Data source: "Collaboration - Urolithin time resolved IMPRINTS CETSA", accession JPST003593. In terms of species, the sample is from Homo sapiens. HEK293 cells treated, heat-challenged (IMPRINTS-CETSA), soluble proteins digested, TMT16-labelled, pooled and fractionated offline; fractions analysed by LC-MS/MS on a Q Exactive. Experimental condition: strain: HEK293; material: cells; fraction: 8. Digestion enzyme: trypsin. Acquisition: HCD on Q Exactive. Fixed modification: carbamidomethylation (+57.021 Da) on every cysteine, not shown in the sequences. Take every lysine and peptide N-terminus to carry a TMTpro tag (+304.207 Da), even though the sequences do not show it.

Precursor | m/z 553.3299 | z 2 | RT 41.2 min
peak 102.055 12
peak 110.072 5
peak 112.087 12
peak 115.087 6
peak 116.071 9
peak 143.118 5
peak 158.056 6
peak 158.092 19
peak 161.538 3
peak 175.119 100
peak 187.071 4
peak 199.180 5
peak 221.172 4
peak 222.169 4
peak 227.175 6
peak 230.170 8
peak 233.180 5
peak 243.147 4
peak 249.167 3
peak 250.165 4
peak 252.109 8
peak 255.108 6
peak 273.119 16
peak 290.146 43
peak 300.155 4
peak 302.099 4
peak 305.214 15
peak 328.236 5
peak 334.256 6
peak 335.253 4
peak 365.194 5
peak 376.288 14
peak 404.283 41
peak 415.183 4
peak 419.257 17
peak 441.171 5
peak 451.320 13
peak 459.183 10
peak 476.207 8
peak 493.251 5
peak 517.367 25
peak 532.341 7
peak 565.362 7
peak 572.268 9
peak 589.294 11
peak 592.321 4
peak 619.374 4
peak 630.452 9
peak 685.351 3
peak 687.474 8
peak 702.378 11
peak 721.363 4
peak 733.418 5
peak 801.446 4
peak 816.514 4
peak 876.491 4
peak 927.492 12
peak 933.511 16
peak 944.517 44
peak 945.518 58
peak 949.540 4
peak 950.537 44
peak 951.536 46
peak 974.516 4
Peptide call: VILGEDR - confident
Mods: only the fixed ones
Formula: C42[13C]7H85N11[15N]2O15
Monoisotopic mass: 1104.6464 Da
Bond coverage: 6 of 6
Species: Homo sapiens
Residues the ladder does not order: none
Fragment ions:
175.12: y1
290.15: y2
476.21: y4
589.29: y5
702.38: y6
404.28: b1
517.37: b2
630.45: b3
687.47: b4
816.51: b5
158.09: y1-NH3
273.12: y2-NH3
459.18: y4-NH3
572.27: y5-NH3
685.35: y6-NH3
376.29: a1
187.07: internal-GE
199.18: internal-IL-CO
227.18: internal-IL
300.16: internal-LGE
302.10: internal-GED
415.18: internal-LGED
102.06: imm(E)
112.09: imm(R-NH3)
305.21: cleaved tag